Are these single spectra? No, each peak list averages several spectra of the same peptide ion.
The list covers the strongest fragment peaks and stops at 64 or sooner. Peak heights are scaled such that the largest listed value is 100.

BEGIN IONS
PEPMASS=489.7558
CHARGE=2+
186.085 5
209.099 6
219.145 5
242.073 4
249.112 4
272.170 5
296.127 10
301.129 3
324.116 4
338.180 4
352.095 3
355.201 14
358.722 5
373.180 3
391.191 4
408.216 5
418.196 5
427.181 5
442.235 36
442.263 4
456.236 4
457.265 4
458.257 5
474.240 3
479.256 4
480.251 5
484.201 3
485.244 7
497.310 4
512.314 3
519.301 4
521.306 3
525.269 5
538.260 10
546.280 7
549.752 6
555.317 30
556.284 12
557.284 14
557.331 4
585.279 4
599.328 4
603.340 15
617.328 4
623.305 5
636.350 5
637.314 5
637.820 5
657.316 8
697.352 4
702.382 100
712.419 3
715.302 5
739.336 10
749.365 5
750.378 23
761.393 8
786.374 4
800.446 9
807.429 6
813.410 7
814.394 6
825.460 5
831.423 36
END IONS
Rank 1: FEFLSHAK
How sure: 99%
Formula: C47H67N11O12
Matched intensity: 45%
Cleavages seen: 5 of 7
Residues whose order the peaks leave open: H6-K8
Fragment ions: 209.099: int HA, 296.127: int SHA, 338.180: y3-NH3, 355.201: y3, 442.235: y4, 485.244: int FLSH, 555.317: y5, 702.382: y6, 813.410: y7-H2O, 831.423: y7

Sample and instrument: Taxonomy: Zea mays. Fragmentation mode: CID.